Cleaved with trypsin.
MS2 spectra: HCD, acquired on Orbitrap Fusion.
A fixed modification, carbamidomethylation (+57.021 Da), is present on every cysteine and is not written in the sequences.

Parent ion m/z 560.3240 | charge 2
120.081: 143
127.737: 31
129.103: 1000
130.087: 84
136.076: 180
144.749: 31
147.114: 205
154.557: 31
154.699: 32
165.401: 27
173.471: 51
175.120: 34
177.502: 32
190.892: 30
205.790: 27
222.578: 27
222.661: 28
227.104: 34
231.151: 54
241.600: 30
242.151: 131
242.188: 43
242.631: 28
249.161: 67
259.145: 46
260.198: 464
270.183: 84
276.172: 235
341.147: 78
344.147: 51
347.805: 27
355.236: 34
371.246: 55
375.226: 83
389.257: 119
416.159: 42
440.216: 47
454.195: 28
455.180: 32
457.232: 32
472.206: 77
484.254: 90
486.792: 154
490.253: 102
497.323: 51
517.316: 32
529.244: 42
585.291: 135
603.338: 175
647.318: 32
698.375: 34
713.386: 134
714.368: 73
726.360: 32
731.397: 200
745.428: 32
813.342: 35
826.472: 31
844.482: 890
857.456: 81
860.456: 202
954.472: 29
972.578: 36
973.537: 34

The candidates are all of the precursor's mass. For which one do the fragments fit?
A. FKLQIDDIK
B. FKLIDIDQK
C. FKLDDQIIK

The peptide is FKLQIDDIK (A). Matched b and y ions per candidate: 15 for A, 8 for B and 10 for C.

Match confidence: 99%
Ion assignments:
y1-H2O	129.103
y7	844.482
y2	260.198
b2	276.172
y1	147.114
b7	860.456
y6	731.397
y5	603.338
y8++	486.792
F immonium	120.081
y6-H2O	713.386
internal LQ	242.151
b3	389.257
y4	490.253
y1-NH3	130.087
y3	375.226
internal QIDD	472.206
y6-NH3	714.368
b3-H2O	371.246
internal IDD	344.147
b2-NH3	259.145
y2-H2O	242.188
y8	972.578
b8	973.537
internal LQI	355.236
b4	517.316
b6	745.428
internal IDDI	457.232
y7-H2O	826.472